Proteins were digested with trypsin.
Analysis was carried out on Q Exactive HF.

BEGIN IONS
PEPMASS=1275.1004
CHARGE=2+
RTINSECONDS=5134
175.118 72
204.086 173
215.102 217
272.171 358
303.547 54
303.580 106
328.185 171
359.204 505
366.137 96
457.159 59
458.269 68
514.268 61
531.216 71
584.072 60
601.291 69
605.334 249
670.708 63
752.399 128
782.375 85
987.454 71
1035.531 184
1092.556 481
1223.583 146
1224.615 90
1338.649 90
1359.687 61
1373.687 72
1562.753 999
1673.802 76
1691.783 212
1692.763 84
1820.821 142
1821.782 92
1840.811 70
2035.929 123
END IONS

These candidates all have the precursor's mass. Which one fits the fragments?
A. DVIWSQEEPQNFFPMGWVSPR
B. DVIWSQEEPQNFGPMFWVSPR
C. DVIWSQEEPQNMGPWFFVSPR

Candidate C: DVIWSQEEPQNMGPWFFVSPR. b and y ions matched in the spectrum: 14 for A, 14 for B and 18 for C.

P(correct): 99%
Peak labels:
175.118: y1 +R
272.171: y2 +P
359.204: y3 +S
458.269: y4 +V
605.334: y5 +F
752.399: y6 +F
1035.531: y8 +PW
1092.556: y9 +G
1223.583: y10 +M
1562.753: y13 +PQN
1691.783: y14 +E
1820.821: y15 +E
2035.929: y17 +SQ
215.102: b2 +DV
328.185: b3 +I
514.268: b4 +W
601.291: b5 +S
987.454: b8 +QEE
1673.802: y14-H2O
531.216: internal WSQE